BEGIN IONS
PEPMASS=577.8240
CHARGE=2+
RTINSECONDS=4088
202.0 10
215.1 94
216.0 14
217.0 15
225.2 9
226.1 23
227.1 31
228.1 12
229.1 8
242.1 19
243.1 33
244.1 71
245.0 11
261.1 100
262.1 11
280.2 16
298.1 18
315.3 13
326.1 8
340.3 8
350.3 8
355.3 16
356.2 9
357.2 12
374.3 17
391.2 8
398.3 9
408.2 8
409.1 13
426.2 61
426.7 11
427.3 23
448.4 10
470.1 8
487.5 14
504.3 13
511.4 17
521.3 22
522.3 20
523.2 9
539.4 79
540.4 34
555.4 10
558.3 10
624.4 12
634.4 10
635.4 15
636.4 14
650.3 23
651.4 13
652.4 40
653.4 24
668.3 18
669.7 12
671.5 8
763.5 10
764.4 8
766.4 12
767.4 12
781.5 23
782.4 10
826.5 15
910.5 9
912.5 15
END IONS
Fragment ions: 215.1 (a2); 225.2 (b2-H2O); 243.1 (b2); 261.1 (y2); 340.3 (b3); 357.2 (y3-NH3); 374.3 (y3); 409.1 (b4-H2O); 487.5 (y4); 650.3 (b6-H2O); 668.3 (b6); 763.5 (b7-H2O); 781.5 (b7); 782.4 (b7 M+1); 912.5 (y8)
Peptide: EIPSLQLINQ (firm, 99%)
Modifications: none
Molecular formula: C51H87N13O17
Calculated mass: 1153.6343 Da
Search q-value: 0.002
Measured neutral mass: 1153.633 Da
Peptide ends: one end was not made by the enzyme
Order taken from the database: E1-I2, S4-Q6, N9-Q10

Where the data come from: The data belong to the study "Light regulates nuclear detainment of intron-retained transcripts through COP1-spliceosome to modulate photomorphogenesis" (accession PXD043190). The sample is from Arabidopsis thaliana. Sample details: genotype: DCS6 overexpression (YFP tag); treatment: immunoprecipitation bait DCS6 (YFP tag). Peptides were generated by digestion with trypsin. Which instrument and fragmentation? Orbitrap Fusion and HCD. Expect fragment mass errors of up to 0.5 m/z.